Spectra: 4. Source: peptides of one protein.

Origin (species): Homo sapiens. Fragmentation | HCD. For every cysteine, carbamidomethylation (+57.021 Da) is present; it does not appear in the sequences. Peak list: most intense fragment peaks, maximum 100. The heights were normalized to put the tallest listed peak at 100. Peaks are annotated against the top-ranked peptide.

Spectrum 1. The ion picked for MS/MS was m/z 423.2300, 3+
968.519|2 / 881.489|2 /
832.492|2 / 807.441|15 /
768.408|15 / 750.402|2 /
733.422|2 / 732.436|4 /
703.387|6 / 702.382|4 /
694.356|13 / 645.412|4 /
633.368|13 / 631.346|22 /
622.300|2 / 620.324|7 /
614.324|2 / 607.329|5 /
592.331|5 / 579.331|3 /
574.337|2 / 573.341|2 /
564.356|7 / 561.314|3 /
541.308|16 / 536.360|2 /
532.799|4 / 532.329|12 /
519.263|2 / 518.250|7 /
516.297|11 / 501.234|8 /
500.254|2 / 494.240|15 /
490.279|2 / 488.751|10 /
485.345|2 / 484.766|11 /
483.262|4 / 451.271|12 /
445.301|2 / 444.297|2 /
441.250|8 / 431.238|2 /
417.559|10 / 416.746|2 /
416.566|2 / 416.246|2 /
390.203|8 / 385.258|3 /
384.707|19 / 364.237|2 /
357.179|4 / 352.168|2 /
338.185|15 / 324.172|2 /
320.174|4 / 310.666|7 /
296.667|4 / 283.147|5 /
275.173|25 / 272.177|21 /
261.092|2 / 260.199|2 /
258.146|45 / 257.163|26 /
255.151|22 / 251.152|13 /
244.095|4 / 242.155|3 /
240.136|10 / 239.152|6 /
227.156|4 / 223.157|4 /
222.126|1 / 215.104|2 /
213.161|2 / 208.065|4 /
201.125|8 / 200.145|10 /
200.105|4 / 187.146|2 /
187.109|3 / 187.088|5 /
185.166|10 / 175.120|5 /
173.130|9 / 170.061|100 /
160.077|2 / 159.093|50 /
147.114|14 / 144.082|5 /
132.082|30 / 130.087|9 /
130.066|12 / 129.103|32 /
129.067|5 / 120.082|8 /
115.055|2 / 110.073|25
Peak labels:
147.11	y1
275.17	y2
390.20	y3
631.35	y5
768.41	y6
384.71	y6++
881.49	y7
441.25	y7++
968.52	y8
484.77	y8++
541.31	y9++
129.10	y1-H2O
130.09	y1-NH3
257.16	y2-H2O
258.15	y2-NH3
187.09	y3-NH3++
500.25	y4-H2O
501.23	y4-NH3
614.32	y5-NH3
750.40	y6-H2O
532.80	y9-NH3++
431.24	b7-NH3++
488.75	b8-NH3++
272.18	a2
417.56	p-NH3+++
320.17	int SLH-H2O
338.19	int SLH
357.18	int LQD
364.24	int LHL
451.27	int LSLH
494.24	int HLQD
110.07	Imm-H
159.09	Imm-W
Peptide: WLSLHLQDQK
Match confidence: good, 90%
Other possibilities: none in contention

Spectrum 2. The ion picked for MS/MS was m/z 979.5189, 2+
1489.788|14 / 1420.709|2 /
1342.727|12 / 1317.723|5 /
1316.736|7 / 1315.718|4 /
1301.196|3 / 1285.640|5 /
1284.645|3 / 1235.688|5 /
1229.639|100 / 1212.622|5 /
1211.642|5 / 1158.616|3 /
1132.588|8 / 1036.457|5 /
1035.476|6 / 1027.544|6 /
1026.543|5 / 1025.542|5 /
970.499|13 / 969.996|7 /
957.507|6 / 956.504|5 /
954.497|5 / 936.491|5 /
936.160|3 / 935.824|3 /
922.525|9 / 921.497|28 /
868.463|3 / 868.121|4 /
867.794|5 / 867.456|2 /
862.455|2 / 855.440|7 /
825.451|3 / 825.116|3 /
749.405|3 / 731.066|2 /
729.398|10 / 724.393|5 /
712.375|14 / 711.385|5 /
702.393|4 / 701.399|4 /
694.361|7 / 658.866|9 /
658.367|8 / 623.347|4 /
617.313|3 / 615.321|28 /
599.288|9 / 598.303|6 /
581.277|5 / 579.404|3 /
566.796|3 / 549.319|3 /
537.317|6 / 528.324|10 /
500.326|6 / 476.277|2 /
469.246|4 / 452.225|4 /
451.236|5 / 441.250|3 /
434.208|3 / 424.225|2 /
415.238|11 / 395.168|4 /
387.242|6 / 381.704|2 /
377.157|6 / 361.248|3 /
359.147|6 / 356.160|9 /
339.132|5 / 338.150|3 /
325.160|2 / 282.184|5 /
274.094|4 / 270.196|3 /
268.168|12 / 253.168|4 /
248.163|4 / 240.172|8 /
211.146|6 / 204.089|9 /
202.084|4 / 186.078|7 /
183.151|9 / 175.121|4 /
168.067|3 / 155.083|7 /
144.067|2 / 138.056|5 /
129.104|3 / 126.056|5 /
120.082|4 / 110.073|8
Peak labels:
175.12	y1
549.32	y4
749.41	y6
1132.59	y10
566.80	y10++
1229.64	y11
615.32	y11++
1342.73	y12
1489.79	y13
202.08	b2
356.16	b4
469.25	b5
729.40	b7
270.20	y2-H2O
1211.64	y11-H2O
1212.62	y11-NH3
338.15	b4-H2O
339.13	b4-NH3
451.24	b5-H2O
598.30	b6-H2O
599.29	b6-NH3
711.39	b7-H2O
712.38	b7-NH3
441.25	a5
155.08	int PG
183.15	int LP-CO
211.15	int LP
268.17	int PGI
415.24	int PGIF
528.32	int PGIFL
120.08	Imm-F
Peptide: SNPGIFLPPGTQAEFNLR
Match confidence: firm, 98%
Other possibilities: none in contention

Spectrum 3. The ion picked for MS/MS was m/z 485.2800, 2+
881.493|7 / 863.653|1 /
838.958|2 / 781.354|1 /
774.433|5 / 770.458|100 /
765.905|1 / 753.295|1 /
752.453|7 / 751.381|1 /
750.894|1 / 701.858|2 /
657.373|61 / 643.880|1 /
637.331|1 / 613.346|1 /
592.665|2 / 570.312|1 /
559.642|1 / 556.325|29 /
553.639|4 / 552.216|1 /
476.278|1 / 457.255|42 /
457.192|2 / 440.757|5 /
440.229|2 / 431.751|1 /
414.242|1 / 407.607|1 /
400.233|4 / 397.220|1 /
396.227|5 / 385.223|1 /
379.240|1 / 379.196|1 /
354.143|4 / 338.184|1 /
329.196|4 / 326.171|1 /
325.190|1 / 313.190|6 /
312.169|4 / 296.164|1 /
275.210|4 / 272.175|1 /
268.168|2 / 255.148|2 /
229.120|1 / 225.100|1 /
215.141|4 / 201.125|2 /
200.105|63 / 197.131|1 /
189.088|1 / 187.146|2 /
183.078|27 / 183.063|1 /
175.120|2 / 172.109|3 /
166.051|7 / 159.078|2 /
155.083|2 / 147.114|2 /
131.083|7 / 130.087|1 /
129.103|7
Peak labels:
175.12	y1
272.18	y2
329.20	y3
400.23	y4
457.26	y5
556.33	y6
657.37	y7
770.46	y8
200.11	b2
313.19	b3
414.24	b4
255.15	y2-NH3
312.17	y3-NH3
440.23	y5-NH3
752.45	y8-H2O
881.49	y9-NH3
440.76	y9-H2O++
183.08	b2-NH3
296.16	b3-NH3
396.23	b4-H2O
172.11	a2
476.28	p-H2O++
155.08	int GP
187.15	int LT-CO
197.13	int LT-H2O
201.13	int TV
215.14	int LT
Peptide: AQLTVGAGPR
Match confidence: firm, 99%
Other possibilities: none in contention

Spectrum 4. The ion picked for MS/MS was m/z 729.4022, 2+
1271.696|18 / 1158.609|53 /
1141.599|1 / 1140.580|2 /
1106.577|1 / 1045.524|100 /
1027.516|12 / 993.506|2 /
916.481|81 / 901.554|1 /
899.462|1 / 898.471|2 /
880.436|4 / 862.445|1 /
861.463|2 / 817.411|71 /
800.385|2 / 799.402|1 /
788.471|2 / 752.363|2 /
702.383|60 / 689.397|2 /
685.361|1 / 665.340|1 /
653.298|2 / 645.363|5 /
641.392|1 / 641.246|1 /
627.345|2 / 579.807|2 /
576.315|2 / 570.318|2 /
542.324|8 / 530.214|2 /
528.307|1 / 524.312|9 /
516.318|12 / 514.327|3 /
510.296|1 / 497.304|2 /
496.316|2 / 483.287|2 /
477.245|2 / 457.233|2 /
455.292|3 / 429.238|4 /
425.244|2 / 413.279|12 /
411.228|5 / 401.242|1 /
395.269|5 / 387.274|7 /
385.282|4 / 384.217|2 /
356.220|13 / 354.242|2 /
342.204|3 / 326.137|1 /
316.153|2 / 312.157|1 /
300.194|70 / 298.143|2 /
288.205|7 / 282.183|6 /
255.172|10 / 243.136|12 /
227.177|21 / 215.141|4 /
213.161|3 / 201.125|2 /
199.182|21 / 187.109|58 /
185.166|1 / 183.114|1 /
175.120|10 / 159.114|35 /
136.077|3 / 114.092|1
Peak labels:
175.12	y1
288.21	y2
387.27	y3
516.32	y4
645.36	y5
702.38	y6
817.41	y7
916.48	y8
1045.52	y9
1158.61	y10
579.81	y10++
1271.70	y11
187.11	b2
300.19	b3
413.28	b4
542.32	b5
641.39	b6
627.35	y5-H2O
685.36	y6-NH3
799.40	y7-H2O
800.39	y7-NH3
898.47	y8-H2O
899.46	y8-NH3
1027.52	y9-H2O
282.18	b3-H2O
395.27	b4-H2O
524.31	b5-H2O
159.11	a2
385.28	a4
514.33	a5
185.17	int VL-CO
199.18	int LL-CO
213.16	int VL
215.14	int LE-CO
227.18	int LL
243.14	int LE
342.20	int LEV
356.22	int LLE
455.29	int VLLE
457.23	int LEVD
Peptide: SVLLEVDGEEVLR
Match confidence: firm, 99%
Other possibilities: none in contention

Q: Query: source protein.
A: Sex hormone-binding globulin (SHBG, P04278).

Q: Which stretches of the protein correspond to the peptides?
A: AQLTVGAGPR (114-123), SVLLEVDGEEVLR (140-152), SNPGIFLPPGTQAEFNLR (221-238), WLSLHLQDQK (276-285).

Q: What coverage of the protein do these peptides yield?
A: 51 out of 402 residues (13%).